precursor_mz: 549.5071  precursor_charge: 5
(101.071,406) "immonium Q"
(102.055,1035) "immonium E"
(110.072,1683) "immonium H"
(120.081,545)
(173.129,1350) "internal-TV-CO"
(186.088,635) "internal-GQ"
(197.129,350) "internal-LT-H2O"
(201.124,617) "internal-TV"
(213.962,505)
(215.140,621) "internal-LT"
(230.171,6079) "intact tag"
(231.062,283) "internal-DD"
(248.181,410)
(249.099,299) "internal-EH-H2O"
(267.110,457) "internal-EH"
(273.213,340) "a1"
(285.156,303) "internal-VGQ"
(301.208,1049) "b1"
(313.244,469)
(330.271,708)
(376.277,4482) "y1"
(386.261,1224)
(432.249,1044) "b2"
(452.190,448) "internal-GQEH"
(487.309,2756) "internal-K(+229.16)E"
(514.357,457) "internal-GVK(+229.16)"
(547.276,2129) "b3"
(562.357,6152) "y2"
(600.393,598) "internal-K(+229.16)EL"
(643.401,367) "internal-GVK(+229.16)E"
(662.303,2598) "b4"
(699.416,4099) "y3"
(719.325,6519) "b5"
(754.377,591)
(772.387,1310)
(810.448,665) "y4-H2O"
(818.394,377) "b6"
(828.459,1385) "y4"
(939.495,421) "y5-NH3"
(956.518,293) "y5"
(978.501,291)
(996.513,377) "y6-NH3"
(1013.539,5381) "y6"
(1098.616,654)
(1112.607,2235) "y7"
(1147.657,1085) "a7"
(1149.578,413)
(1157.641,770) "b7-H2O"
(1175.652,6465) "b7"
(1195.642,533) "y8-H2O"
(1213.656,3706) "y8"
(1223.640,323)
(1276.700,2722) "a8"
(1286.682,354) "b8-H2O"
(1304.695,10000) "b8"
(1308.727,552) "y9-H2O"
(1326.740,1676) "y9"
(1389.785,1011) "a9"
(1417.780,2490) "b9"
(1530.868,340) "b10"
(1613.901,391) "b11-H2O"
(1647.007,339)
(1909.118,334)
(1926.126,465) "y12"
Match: (+229.16)-AMDDGVK(+229.16)ELLTVGQEHWK(+229.16) [confident]
Formula: C114[13C]12H202N27[15N]3O35S | Mass error: +0.3 ppm | Explained intensity: 92% | Bonds covered: 17 of 17 | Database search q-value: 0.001 | From protein: Sorting nexin-9 (SNX9, Q9Y5X1) | Residues: 408-425 | Species: Homo sapiens | Order not shown by the fragments: none

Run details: Taxon: Homo sapiens. Sample conditions: strain: iPSC line with NKX2-1 GFP and SFTPC tdTomato reporters; material: iPSC-derived alveolar epithelial type 2 cells; genotype: doxycycline-inducible KRAS G12D in AAVS1; extract: whole proteome; tmt mix: doxycycline vs vehicle. For digestion, trypsin was used. MS instrument: Q Exactive HF-X. The software merged each recognised isotope cluster into one peak at charge 1.